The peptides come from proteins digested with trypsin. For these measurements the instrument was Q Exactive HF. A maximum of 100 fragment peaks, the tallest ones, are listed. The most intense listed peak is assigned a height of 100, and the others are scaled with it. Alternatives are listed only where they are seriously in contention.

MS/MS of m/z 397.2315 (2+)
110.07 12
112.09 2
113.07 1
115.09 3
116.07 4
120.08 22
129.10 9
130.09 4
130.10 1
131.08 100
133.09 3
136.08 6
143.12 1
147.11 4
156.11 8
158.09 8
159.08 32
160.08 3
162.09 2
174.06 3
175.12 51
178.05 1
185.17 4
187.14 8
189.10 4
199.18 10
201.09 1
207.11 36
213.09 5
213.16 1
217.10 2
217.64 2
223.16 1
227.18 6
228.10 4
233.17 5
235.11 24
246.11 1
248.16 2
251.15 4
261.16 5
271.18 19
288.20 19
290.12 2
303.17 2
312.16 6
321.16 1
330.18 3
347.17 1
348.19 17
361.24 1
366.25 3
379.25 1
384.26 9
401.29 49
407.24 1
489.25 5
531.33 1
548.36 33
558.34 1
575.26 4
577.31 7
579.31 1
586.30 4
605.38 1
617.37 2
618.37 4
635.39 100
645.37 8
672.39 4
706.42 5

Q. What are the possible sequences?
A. SASFLIR [99%]

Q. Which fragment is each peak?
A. imm. R-NH3 112.09, imm. F 120.08, a2 131.08, y1-NH3 158.09, b2 159.08, y1 175.12, internal LI-CO 199.18, internal SF-CO 207.11, internal SF-H2O 217.10, internal LI 227.18, b3-H2O 228.10, internal FL-CO 233.17, internal SF 235.11, b3 246.11, internal FL 261.16, y2-NH3 271.18, y2 288.20, internal SFL-H2O 330.18, internal SFL 348.19, y3-NH3 384.26, y3 401.29, y4-NH3 531.33, y4 548.36, y5-H2O 617.37, y5-NH3 618.37, y5 635.39, y6 706.42

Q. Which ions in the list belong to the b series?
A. b2 and b3.

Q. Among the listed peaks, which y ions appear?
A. y1, y2, y3, y4, y5 and y6.